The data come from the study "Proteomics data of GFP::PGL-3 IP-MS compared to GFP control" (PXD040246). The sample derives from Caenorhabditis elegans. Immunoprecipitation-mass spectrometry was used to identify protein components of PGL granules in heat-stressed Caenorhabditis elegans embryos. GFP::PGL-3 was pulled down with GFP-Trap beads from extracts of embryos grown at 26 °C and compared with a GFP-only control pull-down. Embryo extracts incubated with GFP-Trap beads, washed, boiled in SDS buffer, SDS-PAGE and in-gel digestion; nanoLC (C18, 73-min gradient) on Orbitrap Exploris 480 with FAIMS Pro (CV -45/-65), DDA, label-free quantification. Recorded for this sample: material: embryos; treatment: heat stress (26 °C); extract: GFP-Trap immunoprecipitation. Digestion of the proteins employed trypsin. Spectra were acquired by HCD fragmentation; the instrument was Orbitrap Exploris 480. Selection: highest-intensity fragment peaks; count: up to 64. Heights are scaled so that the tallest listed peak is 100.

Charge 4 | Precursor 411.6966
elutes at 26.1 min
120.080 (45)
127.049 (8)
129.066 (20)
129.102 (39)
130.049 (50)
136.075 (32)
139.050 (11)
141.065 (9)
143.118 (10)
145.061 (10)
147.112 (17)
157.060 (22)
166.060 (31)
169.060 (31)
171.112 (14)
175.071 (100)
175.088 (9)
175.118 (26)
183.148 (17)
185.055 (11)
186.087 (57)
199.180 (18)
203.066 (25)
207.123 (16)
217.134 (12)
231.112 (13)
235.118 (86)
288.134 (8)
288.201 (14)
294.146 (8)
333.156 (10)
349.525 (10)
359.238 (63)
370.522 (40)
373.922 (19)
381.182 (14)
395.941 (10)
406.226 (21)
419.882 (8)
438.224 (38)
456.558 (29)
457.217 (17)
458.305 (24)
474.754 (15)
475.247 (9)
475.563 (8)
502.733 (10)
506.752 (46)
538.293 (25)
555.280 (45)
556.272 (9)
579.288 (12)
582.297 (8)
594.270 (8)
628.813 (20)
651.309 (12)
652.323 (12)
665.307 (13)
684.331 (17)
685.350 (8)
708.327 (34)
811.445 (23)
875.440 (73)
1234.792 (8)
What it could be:
1) DSGQFPHPLAHYM[+15.9949]K (99%)
PTMs: oxidation on M13
Formula: C74H106N20O21S
Matched intensity: 44%
Backbone bonds with an ion: 9 of 13
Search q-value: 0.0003
Source protein: FACT complex subunit spt-16 (spt-16, Q9N5R9)
Protein positions: 582-595
Organism: Caenorhabditis elegans
Measured neutral mass: 1642.757 Da
Explained peaks: 120.080 -> Imm-F; 129.102 -> y1-H2O+; 136.075 -> Imm-Y; 147.112 -> y1+; 175.071 -> a2+; 185.055 -> b2-H2O+; 203.066 -> b2+; 294.146 -> y2+; 333.156 -> y5++; 370.522 -> y9+++; 381.182 -> y6-NH3++; 406.226 -> y7-CH4SO++; 438.224 -> y7++; 474.754 -> y8-CH4SO++; 506.752 -> y8++; 555.280 -> y9++; 594.270 -> y4+; 628.813 -> y10++; 665.307 -> y5+; 684.331 -> y11-NH3++; 811.445 -> y7-CH4SO+; 875.440 -> y7+